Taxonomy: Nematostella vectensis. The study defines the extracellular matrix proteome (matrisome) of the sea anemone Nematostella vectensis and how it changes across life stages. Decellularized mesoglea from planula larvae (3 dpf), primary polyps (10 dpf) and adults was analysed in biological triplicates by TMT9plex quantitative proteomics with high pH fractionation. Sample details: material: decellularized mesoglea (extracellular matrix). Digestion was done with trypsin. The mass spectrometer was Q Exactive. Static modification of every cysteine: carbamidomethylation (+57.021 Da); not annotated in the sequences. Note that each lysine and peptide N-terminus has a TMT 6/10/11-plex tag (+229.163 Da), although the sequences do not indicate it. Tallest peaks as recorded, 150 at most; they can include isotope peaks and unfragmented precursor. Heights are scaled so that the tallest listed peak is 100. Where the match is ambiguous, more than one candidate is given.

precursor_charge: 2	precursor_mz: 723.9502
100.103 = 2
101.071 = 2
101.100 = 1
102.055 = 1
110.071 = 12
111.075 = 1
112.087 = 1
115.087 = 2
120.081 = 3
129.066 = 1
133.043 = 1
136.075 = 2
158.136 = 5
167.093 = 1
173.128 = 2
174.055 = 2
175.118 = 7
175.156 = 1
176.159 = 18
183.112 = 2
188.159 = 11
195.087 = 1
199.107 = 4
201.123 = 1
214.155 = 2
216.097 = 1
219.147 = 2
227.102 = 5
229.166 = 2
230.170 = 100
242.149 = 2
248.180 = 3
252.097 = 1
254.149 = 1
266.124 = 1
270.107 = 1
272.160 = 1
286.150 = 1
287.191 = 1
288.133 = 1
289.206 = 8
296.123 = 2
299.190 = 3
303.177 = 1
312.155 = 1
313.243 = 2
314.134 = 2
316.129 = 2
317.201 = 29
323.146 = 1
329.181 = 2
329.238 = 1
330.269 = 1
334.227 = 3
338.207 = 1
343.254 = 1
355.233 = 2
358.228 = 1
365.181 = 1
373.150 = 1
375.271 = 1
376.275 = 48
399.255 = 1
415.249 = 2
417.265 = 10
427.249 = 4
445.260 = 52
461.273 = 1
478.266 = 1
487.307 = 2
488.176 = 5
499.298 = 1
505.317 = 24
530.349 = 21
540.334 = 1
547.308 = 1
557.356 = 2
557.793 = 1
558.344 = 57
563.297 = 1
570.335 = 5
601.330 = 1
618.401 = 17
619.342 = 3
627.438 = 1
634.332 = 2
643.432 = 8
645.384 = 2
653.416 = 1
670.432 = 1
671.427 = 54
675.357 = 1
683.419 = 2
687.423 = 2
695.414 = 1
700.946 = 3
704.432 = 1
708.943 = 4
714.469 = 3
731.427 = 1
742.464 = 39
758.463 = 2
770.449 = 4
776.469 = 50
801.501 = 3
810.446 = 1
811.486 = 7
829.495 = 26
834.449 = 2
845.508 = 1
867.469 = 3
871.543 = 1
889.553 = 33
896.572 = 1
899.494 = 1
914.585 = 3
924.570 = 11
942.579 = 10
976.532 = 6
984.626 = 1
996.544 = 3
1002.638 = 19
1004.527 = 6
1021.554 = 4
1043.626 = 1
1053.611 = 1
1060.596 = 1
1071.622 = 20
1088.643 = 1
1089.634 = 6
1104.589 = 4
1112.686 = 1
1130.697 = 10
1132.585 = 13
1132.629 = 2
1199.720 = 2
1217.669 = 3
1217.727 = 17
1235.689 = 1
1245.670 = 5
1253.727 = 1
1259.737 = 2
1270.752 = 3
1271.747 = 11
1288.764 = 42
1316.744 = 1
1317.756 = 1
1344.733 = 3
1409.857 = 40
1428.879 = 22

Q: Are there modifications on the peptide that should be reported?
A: Modifications to report: none.

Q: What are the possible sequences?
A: SQLLASLEK (confident, 99%)

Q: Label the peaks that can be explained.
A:
101.071: immonium Q
102.055: immonium E
173.128: internal-SL-28
183.112: internal-SL-18
201.123: internal-SL
214.155: internal-QL-28
230.170: cleaved tag
242.149: internal-QL
254.149: internal-LAS-18
272.160: internal-LAS
289.206: a1
317.201: b1
355.233: internal-QLL
376.275: y1
417.265: a2
427.249: b2-18
445.260: b2
487.307: y2-18
505.317: y2
530.349: a3
540.334: b3-18
558.344: b3
618.401: y3
643.432: a4
653.416: b4-18
671.427: b4
687.423: y4-18
714.469: a5
742.464: b5
758.463: y5-18
776.469: y5
801.501: a6
811.486: b6-18
829.495: b6
871.543: y6-18
889.553: y6
914.585: a7
924.570: b7-18
942.579: b7
984.626: y7-18
1002.638: y7
1043.626: a8
1053.611: b8-18
1071.622: b8
1112.686: y8-18
1130.697: y8

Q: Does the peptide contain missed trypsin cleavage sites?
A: None.

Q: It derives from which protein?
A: Leucine zipper transcription factor-like protein 1 (NEMVEDRAFT_v1g91032, A7RRK9), residues 185 to 193.